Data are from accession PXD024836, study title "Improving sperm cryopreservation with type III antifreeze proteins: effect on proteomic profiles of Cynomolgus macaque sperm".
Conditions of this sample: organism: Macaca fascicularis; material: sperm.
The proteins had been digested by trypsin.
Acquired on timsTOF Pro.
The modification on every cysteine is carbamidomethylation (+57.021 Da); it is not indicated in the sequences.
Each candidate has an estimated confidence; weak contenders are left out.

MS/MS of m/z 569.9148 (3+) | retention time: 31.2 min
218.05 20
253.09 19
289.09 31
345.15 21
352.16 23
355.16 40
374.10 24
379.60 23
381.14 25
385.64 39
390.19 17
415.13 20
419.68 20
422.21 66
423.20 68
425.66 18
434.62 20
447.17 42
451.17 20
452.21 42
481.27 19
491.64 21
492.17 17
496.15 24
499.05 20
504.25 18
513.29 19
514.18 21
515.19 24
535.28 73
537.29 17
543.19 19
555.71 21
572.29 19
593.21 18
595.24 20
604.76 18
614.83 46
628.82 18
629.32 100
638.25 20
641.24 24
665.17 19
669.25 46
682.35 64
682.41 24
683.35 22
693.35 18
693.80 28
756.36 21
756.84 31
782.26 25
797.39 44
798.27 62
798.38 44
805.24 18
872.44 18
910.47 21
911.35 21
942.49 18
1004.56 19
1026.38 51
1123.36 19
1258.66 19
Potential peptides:
1. CQDHQELDFISGMK	0.99
Modifications: only the fixed ones
Formula: C71H110N20O25S2
Monoisotopic mass: 1706.7392 Da
Precursor mass error: -9.8 ppm
Intensity explained: 32%
Observed mass: 1706.723 Da
Peptide ends: one end was not made by the enzyme
Order not shown by the fragments: C1-Q2, D3-Q5, S11-K14
What each peak is: b2 (289.09), internal QDH (381.14), y7-18^2+ (390.19), y4 (422.21), b7-18^2+ (447.17), y5 (535.28), a5 (641.24), b5 (669.25), y6 (682.35), y7 (797.39), b6 (798.27), y8 (910.47), b7 (911.35), b8 (1026.38)